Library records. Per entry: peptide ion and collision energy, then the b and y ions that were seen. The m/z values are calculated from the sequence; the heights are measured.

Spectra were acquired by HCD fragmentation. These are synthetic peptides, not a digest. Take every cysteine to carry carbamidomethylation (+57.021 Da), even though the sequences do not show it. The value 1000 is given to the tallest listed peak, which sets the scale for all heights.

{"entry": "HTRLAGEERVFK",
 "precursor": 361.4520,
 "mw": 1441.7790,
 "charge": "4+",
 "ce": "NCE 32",
 "peak_list": {"935.495": [20, "y(8)"], "894.443": [20, "b(8)"], "864.457": [50, "y(7)"], "765.400": [40, "b(7)"], "678.393": [40, "y(5)"], "636.358": [50, "b(6)"], "575.310": [20, "b(10)++"], "525.776": [160, "b(9)++"], "468.251": [30, "y(8)++"], "447.725": [130, "b(8)++"], "435.914": [120, "y(11)+++"], "432.898": [160, "b(11)+++"], "432.732": [60, "y(7)++"], "404.222": [30, "y(6)++"], "395.215": [20, "b(3)"], "393.250": [40, "y(3)"], "383.876": [140, "b(10)+++"], "383.204": [110, "b(7)++"], "350.853": [1000, "b(9)+++"], "339.700": [100, "y(5)++"], "318.682": [90, "b(6)++"], "294.181": [90, "y(2)"], "290.172": [80, "b(5)++"], "275.179": [40, "y(4)++"], "254.653": [20, "b(4)++"], "239.114": [80, "b(2)"], "198.111": [130, "b(3)++"], "147.113": [240, "y(1)"]}}

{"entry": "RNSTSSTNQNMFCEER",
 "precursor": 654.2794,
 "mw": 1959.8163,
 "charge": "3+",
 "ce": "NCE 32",
 "peak_list": {"1227.488": [50, "y(9)"], "1221.528": [40, "b(11)"], "1113.445": [110, "y(8)"], "1090.487": [130, "b(10)"], "985.387": [460, "y(7)"], "976.444": [130, "b(9)"], "871.344": [460, "y(6)"], "848.386": [310, "b(8)"], "740.303": [1000, "y(5)"], "734.343": [380, "b(7)"], "633.295": [270, "b(6)"], "611.267": [130, "b(11)++"], "593.235": [730, "y(4)"], "546.263": [300, "b(5)"], "545.747": [140, "b(10)++"], "488.726": [260, "b(9)++"], "459.231": [140, "b(4)"], "436.175": [30, "y(6)++"], "433.204": [250, "y(3)"], "424.696": [30, "b(8)++"], "370.655": [70, "y(5)++"], "358.183": [40, "b(3)"], "304.162": [230, "y(2)"], "297.121": [30, "y(4)++"], "271.151": [20, "b(2)"], "175.119": [190, "y(1)"]}}

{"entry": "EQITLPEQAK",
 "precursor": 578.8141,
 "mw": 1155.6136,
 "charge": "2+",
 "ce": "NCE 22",
 "peak_list": {"899.520": [230, "y(8)"], "786.436": [440, "y(7)"], "685.388": [210, "y(6)"], "585.324": [40, "b(5)"], "572.304": [1000, "y(5)"], "475.251": [10, "y(4)"], "472.240": [30, "b(4)"], "450.263": [60, "y(8)++"], "371.193": [90, "b(3)"], "346.208": [10, "y(3)"], "258.108": [240, "b(2)"], "218.150": [20, "y(2)"], "147.113": [10, "y(1)"]}}

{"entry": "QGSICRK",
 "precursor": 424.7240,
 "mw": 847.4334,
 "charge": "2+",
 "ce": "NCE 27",
 "peak_list": {"720.382": [380, "y(6)"], "663.361": [430, "y(5)"], "576.329": [220, "y(4)"], "463.245": [800, "y(3)"], "386.203": [20, "b(4)"], "360.695": [200, "y(6)++"], "351.671": [1000, "b(6)++"], "332.184": [230, "y(5)++"], "303.214": [190, "y(2)"], "288.668": [130, "y(4)++"], "273.119": [40, "b(3)"], "186.087": [110, "b(2)"], "147.113": [310, "y(1)"]}}

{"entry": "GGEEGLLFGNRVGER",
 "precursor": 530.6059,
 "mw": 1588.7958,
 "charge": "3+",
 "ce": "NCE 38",
 "peak_list": {"934.485": [10, "y(8)"], "787.417": [10, "y(7)"], "738.384": [60, "y(13)++"], "673.862": [480, "y(12)++"], "609.341": [1000, "y(11)++"], "580.830": [180, "y(10)++"], "524.288": [590, "y(9)++"], "467.746": [470, "y(8)++"], "460.251": [70, "y(4)"], "394.212": [200, "y(7)++"], "373.135": [20, "b(4)"], "365.701": [20, "y(6)++"], "361.183": [60, "y(3)"], "308.680": [10, "y(5)++"], "244.093": [150, "b(3)"], "175.119": [250, "y(1)"], "115.050": [230, "b(2)"]}}

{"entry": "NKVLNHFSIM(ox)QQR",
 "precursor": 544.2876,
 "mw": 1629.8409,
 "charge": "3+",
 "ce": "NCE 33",
 "peak_list": {"1176.558": [30, "y(9)"], "1062.515": [50, "y(8)"], "940.500": [40, "b(8)"], "925.456": [440, "y(7)"], "853.468": [40, "b(7)"], "778.388": [1000, "y(6)"], "758.906": [290, "y(12)++"], "706.399": [280, "b(6)"], "694.859": [320, "y(11)++"], "691.356": [320, "y(5)"], "645.325": [790, "y(10)++"], "588.783": [210, "y(9)++"], "578.271": [470, "y(4)"], "569.341": [130, "b(5)"], "531.761": [450, "y(8)++"], "527.296": [20, "b(9)++"], "470.754": [110, "b(8)++"], "463.232": [80, "y(7)++"], "455.298": [60, "b(4)"], "431.236": [300, "y(3)"], "427.238": [100, "b(7)++"], "353.703": [230, "b(6)++"], "346.181": [60, "y(5)++"], "342.214": [90, "b(3)"], "303.178": [90, "y(2)"], "289.639": [40, "y(4)++"], "243.145": [10, "b(2)"], "175.119": [200, "y(1)"]}}

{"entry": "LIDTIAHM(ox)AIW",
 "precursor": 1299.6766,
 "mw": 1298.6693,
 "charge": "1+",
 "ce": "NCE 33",
 "peak_list": {"1095.587": [130, "b(10)"], "982.503": [400, "b(9)"], "911.466": [430, "b(8)"], "764.430": [1000, "b(7)"], "744.350": [60, "y(6)"], "673.313": [250, "y(5)"], "627.371": [360, "b(6)"], "556.334": [200, "b(5)"], "443.250": [670, "b(4)"], "342.202": [200, "b(3)"], "318.181": [40, "y(2)"], "227.175": [170, "b(2)"], "205.097": [40, "y(1)"]}}

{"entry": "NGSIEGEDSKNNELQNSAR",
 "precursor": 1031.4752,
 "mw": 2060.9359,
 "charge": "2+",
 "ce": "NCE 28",
 "peak_list": {"1260.629": [1000, "y(11)"], "1045.502": [1000, "y(9)"], "845.885": [500, "y(15)++"], "802.321": [500, "b(8)"], "781.364": [500, "y(14)++"]}}

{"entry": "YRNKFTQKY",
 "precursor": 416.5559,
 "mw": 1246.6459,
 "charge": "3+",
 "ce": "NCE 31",
 "peak_list": {"938.484": [156, "b(7)"], "810.426": [47, "b(6)"], "709.378": [172, "b(5)"], "686.351": [141, "y(5)"], "562.310": [906, "b(4)"], "542.799": [1000, "y(8)++"], "539.282": [469, "y(4)"], "533.793": [484, "b(8)++"], "469.746": [109, "b(7)++"], "438.235": [172, "y(3)"], "434.215": [328, "b(3)"], "405.716": [156, "b(6)++"], "355.193": [609, "b(5)++"], "343.679": [47, "y(5)++"], "320.172": [219, "b(2)"], "310.176": [750, "y(2)"], "281.658": [125, "b(4)++"], "270.145": [109, "y(4)++"], "182.081": [812, "y(1)"]}}

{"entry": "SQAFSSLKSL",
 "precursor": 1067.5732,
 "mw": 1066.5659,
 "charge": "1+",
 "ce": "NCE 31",
 "peak_list": {"936.479": [650, "b(9)"], "852.483": [170, "y(8)"], "849.446": [120, "b(8)"], "781.445": [130, "y(7)"], "721.352": [260, "b(7)"], "634.377": [370, "y(6)"], "608.267": [280, "b(6)"], "547.345": [260, "y(5)"], "521.235": [180, "b(5)"], "460.313": [170, "y(4)"], "434.203": [530, "b(4)"], "347.229": [640, "y(3)"], "287.135": [1000, "b(3)"], "216.098": [520, "b(2)"]}}

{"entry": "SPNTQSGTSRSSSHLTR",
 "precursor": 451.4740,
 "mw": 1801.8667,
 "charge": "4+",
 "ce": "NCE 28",
 "peak_list": {"809.898": [30, "y(15)++"], "752.877": [90, "y(14)++"], "702.353": [440, "y(13)++"], "638.324": [1000, "y(12)++"], "615.273": [20, "b(6)"], "613.342": [20, "y(5)"], "594.808": [340, "y(11)++"], "572.619": [130, "y(16)+++"], "566.297": [90, "y(10)++"], "540.268": [200, "y(15)+++"], "515.773": [50, "y(9)++"], "502.254": [270, "y(14)+++"], "468.571": [60, "y(13)+++"], "425.885": [210, "y(12)+++"], "400.183": [50, "b(4)"], "396.874": [50, "y(11)+++"], "389.251": [260, "y(3)"], "299.135": [30, "b(3)"], "276.167": [160, "y(2)"], "263.658": [50, "y(4)++"], "185.092": [200, "b(2)"], "175.119": [60, "y(1)"]}}

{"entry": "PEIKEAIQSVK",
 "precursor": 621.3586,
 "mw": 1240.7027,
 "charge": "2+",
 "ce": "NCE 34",
 "peak_list": {"1144.657": [120, "y(10)"], "1015.615": [360, "y(9)"], "996.536": [70, "b(9)"], "909.504": [30, "b(8)"], "902.531": [490, "y(8)"], "781.445": [80, "b(7)"], "774.436": [520, "y(7)"], "668.361": [100, "b(6)"], "645.393": [230, "y(6)"], "597.324": [60, "b(5)"], "574.356": [100, "y(5)"], "572.832": [60, "y(10)++"], "508.311": [70, "y(9)++"], "498.772": [30, "b(9)++"], "468.282": [50, "b(4)"], "461.272": [130, "y(4)"], "451.769": [120, "y(8)++"], "340.187": [170, "b(3)"], "333.213": [130, "y(3)"], "246.181": [90, "y(2)"], "227.103": [1000, "b(2)"], "147.113": [340, "y(1)"]}}

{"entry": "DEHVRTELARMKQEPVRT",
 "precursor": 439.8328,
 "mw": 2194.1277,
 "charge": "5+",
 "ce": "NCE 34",
 "peak_list": {"733.880": [40, "b(12)++"], "729.389": [20, "y(6)"], "669.833": [30, "b(11)++"], "664.877": [20, "y(11)++"], "608.335": [30, "y(10)++"], "605.340": [90, "y(15)+++"], "604.313": [30, "b(10)++"], "601.330": [60, "y(5)"], "575.290": [30, "b(14)+++"], "572.318": [40, "y(14)+++"], "532.275": [90, "b(13)+++"], "520.284": [40, "y(13)+++"], "490.743": [20, "b(8)++"], "489.589": [70, "b(12)+++"], "481.204": [10, "b(4)"], "472.288": [1000, "y(4)"], "446.891": [60, "b(11)+++"], "434.201": [50, "b(7)++"], "429.246": [20, "y(7)++"], "405.892": [20, "y(10)+++"], "403.211": [120, "b(10)+++"], "382.136": [80, "b(3)"], "375.235": [260, "y(3)"], "319.156": [40, "b(5)++"], "276.167": [180, "y(2)"], "245.077": [60, "b(2)"], "236.648": [220, "y(4)++"], "120.066": [130, "y(1)"]}}

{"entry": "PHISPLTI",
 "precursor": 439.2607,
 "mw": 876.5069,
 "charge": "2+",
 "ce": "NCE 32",
 "peak_list": {"780.461": [10, "y(7)"], "746.420": [100, "b(7)"], "645.372": [450, "b(6)"], "532.288": [270, "b(5)"], "530.318": [20, "y(5)"], "443.286": [10, "y(4)"], "435.235": [540, "b(4)"], "373.713": [80, "b(7)++"], "348.203": [250, "b(3)"], "266.648": [140, "b(5)++"], "235.119": [1000, "b(2)"], "233.150": [610, "y(2)"], "132.102": [570, "y(1)"]}}